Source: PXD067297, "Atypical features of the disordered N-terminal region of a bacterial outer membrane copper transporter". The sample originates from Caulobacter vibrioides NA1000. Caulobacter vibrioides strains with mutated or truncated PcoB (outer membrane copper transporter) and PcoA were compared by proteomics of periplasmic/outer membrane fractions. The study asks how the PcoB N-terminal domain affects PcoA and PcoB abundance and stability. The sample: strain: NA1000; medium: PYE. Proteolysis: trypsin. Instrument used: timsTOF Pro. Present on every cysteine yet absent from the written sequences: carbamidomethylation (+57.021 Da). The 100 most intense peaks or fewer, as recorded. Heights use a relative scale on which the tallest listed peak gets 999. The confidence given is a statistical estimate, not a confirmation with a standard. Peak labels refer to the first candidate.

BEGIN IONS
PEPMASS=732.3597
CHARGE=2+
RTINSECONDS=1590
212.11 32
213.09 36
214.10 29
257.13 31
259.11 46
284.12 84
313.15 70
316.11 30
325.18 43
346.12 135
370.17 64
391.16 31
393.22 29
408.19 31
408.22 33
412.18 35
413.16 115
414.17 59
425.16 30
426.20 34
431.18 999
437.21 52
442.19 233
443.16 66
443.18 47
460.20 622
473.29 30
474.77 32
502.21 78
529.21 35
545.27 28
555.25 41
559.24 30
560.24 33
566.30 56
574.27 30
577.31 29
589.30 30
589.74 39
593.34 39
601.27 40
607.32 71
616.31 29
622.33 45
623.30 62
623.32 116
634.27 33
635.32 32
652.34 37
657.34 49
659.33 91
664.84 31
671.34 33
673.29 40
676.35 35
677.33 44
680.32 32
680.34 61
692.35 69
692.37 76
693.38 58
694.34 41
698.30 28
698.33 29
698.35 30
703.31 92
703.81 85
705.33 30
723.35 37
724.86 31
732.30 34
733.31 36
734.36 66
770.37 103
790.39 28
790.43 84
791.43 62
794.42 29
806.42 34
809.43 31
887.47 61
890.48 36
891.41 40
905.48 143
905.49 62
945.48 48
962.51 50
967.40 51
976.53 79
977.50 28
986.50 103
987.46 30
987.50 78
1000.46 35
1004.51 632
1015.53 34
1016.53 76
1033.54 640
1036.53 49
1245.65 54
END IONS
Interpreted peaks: 1004.51 = b11; 460.20 = y4; 442.19 = y4-H2O; 346.12 = y3-NH3; 770.37 = y8; 986.50 = b11-H2O; 987.50 = b11-H2O 13C; 607.32 = b6; 313.15 = internal PNT; 443.18 = y4-NH3; 677.33 = b7-NH3; 325.18 = b3; 694.34 = b7; 723.35 = p-H2O 2+; 676.35 = b7-H2O; 408.22 = internal PGGVP; 589.30 = b6-H2O
Best candidate: NPLPNASPGGVPNTE (medium)
Precursor neutral mass: 1462.705 Da